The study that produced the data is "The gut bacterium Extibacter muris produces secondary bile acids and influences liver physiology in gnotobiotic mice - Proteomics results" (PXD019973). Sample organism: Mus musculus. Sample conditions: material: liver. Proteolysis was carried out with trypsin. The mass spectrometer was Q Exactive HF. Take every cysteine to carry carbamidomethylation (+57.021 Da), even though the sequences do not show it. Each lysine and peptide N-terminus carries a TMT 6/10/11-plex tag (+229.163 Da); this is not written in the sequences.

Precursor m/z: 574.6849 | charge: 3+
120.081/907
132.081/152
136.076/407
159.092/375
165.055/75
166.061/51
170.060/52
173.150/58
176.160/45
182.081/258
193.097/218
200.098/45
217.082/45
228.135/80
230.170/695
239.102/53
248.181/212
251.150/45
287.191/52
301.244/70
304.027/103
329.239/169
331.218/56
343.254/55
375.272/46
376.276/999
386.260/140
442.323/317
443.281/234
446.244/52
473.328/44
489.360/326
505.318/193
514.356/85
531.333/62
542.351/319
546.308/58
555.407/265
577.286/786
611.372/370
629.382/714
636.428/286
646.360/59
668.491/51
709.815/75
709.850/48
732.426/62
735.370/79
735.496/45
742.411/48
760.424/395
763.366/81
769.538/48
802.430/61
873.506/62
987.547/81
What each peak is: 376.276 [y1] | 489.360 [y2] | 636.428 [y3] | 735.496 [y4] | 287.191 [b1] | 386.260 [b2] | 443.281 [b3] | 542.351 [b4] | 629.382 [b5] | 760.424 [b6] | 873.506 [b7] | 987.547 [b8] | 611.372 [b5-H2O] | 742.411 [b6-H2O] | 514.356 [a4] | 732.426 [a6] | 228.135 [LN internal] | 120.081 [F immonium] | 230.170 [tag ion]
Proposed sequence: GVGVSMLNVFLK, 0.99
Modified residues: only the fixed ones
Formula: C74[13C]8H138N16[15N]2O19S
Monoisotopic mass: 1721.0315 Da
Error: +0.8 ppm
Intensity explained: 55%
Bonds covered: 11 of 11
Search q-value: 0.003
Source protein: Cytochrome c oxidase subunit 6A1, mitochondrial (Cox6a1, P43024)
Position in protein: 51-62
Organism: Mus musculus
Neutral mass: 1721.033 Da
Peptide ends: one end was not made by the enzyme